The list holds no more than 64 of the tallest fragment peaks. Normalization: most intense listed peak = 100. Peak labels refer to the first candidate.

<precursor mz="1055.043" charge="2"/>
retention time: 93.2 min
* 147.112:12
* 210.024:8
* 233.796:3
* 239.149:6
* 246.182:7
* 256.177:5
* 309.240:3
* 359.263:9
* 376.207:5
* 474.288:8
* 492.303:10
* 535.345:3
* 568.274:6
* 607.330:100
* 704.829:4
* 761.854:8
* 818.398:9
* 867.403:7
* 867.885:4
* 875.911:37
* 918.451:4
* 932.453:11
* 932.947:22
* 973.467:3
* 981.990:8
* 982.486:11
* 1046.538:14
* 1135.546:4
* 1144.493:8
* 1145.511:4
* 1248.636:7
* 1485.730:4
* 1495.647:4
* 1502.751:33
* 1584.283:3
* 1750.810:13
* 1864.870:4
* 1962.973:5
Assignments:
mz,ion
147.112,y1+
246.182,y2+
359.263,y3+
474.288,y4+
1502.751,y13+
256.177,b2+
492.303,b4+
607.330,b5+
1135.546,b10+
568.274,b10++
1248.636,b11+
704.829,b12++
761.854,b13++
818.398,b14++
1750.810,b15+
875.911,b15++
932.453,b16++
1962.973,b17+
981.990,b17++
1485.730,y13-NH3+
918.451,y16-H2O++
239.149,b2-NH3+
376.207,b3-NH3+
867.403,b15-NH3++
973.467,b17-NH3++
1046.538,precursor-NH3++
932.947,b16++ isotope
982.486,b17++ isotope
Leading candidate: VRHVDPSTNELC[Carbamidomethyl]NLDLVK, 0.99
PTMs: carbamidomethylation on C12
Bond coverage: 11 of 17
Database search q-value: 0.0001
Measured neutral mass: 2108.071 Da
Order not shown by the fragments: V1-R2, H3-V4, P6-E10

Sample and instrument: Organisms in this study: Leishmania tarentolae and Trypanosoma cruzi cruzi. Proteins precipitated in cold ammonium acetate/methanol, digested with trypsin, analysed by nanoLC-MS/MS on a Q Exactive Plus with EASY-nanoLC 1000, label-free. Peptides were produced with trypsin as the protease.